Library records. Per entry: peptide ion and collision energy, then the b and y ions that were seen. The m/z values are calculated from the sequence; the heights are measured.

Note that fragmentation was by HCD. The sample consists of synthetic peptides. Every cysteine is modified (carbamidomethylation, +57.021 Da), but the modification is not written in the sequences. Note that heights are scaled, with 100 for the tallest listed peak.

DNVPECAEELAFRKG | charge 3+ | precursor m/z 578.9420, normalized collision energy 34
Mz 204.134 Int 7 "y2"; Mz 230.077 Int 100 "b2"; Mz 254.156 Int 1 "y4++"; Mz 329.146 Int 8 "b3"; Mz 360.235 Int 5 "y3"
Mz 507.304 Int 13 "y4"; Mz 578.341 Int 50 "y5"; Mz 590.793 Int 14 "y10++"; Mz 655.314 Int 11 "y11++"; Mz 691.425 Int 13 "y6"
Mz 703.840 Int 74 "y12++"; Mz 753.375 Int 5 "y13++"; Mz 820.468 Int 12 "y7"; Mz 949.510 Int 12 "y8"; Mz 1020.547 Int 12 "y9"
Mz 1180.578 Int 13 "y10"; Mz 1309.620 Int 3 "y11"

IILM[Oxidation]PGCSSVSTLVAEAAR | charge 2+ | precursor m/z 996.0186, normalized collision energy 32
Mz 175.119 Int 4 "y1"; Mz 227.175 Int 41 "b2"; Mz 246.156 Int 2 "y2"; Mz 317.193 Int 8 "y3"; Mz 340.259 Int 44 "b3"
Mz 446.236 Int 5 "y4"; Mz 487.295 Int 15 "b4"; Mz 517.273 Int 14 "y5"; Mz 616.341 Int 8 "y6"; Mz 641.369 Int 1 "b6"
Mz 729.425 Int 5 "y7"; Mz 752.875 Int 38 "y15++"; Mz 801.400 Int 1 "b7"; Mz 826.393 Int 6 "y16++"; Mz 830.473 Int 6 "y8"
Mz 917.505 Int 25 "y9"; Mz 1016.573 Int 9 "y10"; Mz 1103.605 Int 13 "y11"; Mz 1190.638 Int 17 "y12"; Mz 1350.668 Int 7 "y13"
Mz 1407.690 Int 9 "y14"; Mz 1504.742 Int 100 "y15"; Mz 1651.778 Int 3 "y16"; Mz 1764.862 Int 1 "y17"

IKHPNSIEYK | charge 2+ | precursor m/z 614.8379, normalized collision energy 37
Mz 147.113 Int 39 "y1"; Mz 242.186 Int 25 "b2"; Mz 310.176 Int 46 "y2"; Mz 379.245 Int 18 "b3"; Mz 425.719 Int 6 "y7++"
Mz 439.219 Int 13 "y3"; Mz 494.248 Int 29 "y8++"; Mz 552.303 Int 7 "y4"; Mz 639.335 Int 14 "y5"; Mz 753.378 Int 18 "y6"
Mz 790.457 Int 5 "b7"; Mz 850.430 Int 100 "y7"; Mz 919.500 Int 7 "b8"; Mz 987.489 Int 10 "y8"

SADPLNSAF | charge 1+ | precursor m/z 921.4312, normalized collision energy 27
Mz 159.076 Int 2 "b2"; Mz 166.086 Int 1 "y1"; Mz 237.123 Int 4 "y2"; Mz 274.103 Int 14 "b3"; Mz 324.155 Int 2 "y3"
Mz 371.156 Int 33 "b4"; Mz 438.198 Int 11 "y4"; Mz 484.240 Int 40 "b5"; Mz 551.282 Int 2 "y5"; Mz 598.283 Int 48 "b6"
Mz 648.335 Int 100 "y6"; Mz 685.315 Int 58 "b7"; Mz 756.352 Int 61 "b8"; Mz 763.362 Int 12 "y7"

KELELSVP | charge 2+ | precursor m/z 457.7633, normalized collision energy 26
Mz 116.071 Int 100 "y1"; Mz 215.139 Int 5 "y2"; Mz 258.145 Int 1 "b2"; Mz 350.697 Int 2 "b6++"; Mz 371.229 Int 1 "b3"
Mz 400.232 Int 1 "b7++"; Mz 500.271 Int 2 "b4"; Mz 613.356 Int 6 "b5"; Mz 700.388 Int 19 "b6"; Mz 799.456 Int 58 "b7"

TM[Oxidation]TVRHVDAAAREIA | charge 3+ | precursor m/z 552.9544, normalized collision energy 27
Mz 249.090 Int 14 "b2"; Mz 371.687 Int 24 "b6++"; Mz 421.221 Int 35 "b7++"; Mz 478.735 Int 44 "b8++"; Mz 514.253 Int 19 "b9++"
Mz 549.772 Int 8 "b10++"; Mz 559.320 Int 14 "y5"; Mz 604.828 Int 11 "y11++"; Mz 630.357 Int 13 "y6"; Mz 654.363 Int 12 "y12++"
Mz 663.341 Int 6 "b12++"; Mz 701.394 Int 35 "y7"; Mz 704.886 Int 100 "y13++"; Mz 742.366 Int 23 "b6"; Mz 778.404 Int 15 "y14++"
Mz 816.421 Int 57 "y8"; Mz 915.489 Int 8 "y9"